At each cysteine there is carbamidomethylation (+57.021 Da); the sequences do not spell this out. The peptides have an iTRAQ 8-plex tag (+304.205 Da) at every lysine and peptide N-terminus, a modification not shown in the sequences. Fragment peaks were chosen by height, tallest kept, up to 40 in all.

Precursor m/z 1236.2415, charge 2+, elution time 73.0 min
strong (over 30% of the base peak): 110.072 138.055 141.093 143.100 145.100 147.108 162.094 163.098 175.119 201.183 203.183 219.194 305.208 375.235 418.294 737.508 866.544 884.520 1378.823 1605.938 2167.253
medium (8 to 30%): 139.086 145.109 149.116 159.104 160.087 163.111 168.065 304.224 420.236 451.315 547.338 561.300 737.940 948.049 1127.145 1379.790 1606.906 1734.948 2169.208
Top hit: KEGGLGPLNIPLLADVTR 0.90
Calculated mass: 2470.4733 Da
Precursor error: -1.9 ppm
Intensity explained: 29%
Cleavages seen: 8 of 17
Species: Homo sapiens
Precursor neutral mass: 2470.468 Da
Order not fixed by the main ion series: G3-L5, G6-N9, P11-L13, A14-D15, V16-T17
Peak identities: 175.119 y(1) | 375.235 y(3) | 561.300 y(5) | 737.508 b(1) | 737.940 b(9)^2 | 866.544 b(2) | 884.520 y(8) | 1378.823 y(13) | 1605.938 y(16) | 1734.948 y(17)

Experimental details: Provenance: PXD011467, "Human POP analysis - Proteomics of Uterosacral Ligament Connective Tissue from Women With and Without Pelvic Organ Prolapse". Origin (species): Homo sapiens. Sample conditions: material: uterosacral ligament connective tissue. Proteins were digested with trypsin. MS used: Q Exactive.